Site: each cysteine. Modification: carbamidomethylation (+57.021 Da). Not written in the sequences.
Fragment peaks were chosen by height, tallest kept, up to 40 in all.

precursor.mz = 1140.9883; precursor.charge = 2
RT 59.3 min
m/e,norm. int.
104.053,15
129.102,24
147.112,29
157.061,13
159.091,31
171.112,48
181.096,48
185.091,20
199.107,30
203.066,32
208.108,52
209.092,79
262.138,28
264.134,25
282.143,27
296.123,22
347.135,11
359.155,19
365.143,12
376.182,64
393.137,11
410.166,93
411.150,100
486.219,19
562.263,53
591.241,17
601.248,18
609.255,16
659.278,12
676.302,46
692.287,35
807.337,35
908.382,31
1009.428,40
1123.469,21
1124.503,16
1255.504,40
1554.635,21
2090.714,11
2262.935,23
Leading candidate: QPSDPTTGEIDMTTMNWNDK
Probability correct: 0.99
Other candidates: none
Modifications: none
Chemical formula: C94H145N25O37S2
Monoisotopic mass: 2279.9675 Da
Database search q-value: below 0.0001
Protein match: Glucose/galactose-binding lipoprotein (HMPREF9195_01199, A0AA87NS62)
Residues: 46-65
Observed mass: 2279.962 Da
Explained peaks: 411.150 (b4-NH3+), 410.166 (b4-H2O+), 209.092 (b2-NH3+), 376.182 (y3+), 562.263 (y4+), 208.108 (b2-H2O+), 171.112 (PT-CO internal), 181.096 (PT-H2O internal), 676.302 (y5+), 1009.428 (y8+), 1255.504 (y10+), 807.337 (y6+), 203.066 (SD internal), 159.091 (imm. W), 908.382 (y7+), 199.107 (PT internal), 147.112 (y1+), 262.138 (y2+), 129.102 (y1-H2O+), 296.123 (b3-NH3+), 1123.469 (b11-H2O+), 1554.635 (y13+), 185.091 (PS internal), 486.219 (PTTGE internal), 359.155 (y3-NH3+), 609.255 (b6-NH3+), 104.053 (imm. M), 659.278 (y5-NH3+), 347.135 (TMN internal)

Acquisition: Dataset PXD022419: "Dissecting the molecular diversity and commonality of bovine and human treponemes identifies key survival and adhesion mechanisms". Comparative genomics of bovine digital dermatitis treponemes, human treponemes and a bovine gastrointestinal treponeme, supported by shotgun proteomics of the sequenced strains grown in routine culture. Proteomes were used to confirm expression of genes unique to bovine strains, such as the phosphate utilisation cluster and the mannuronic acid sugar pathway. Protease for the digest: trypsin. The data come from Q Exactive.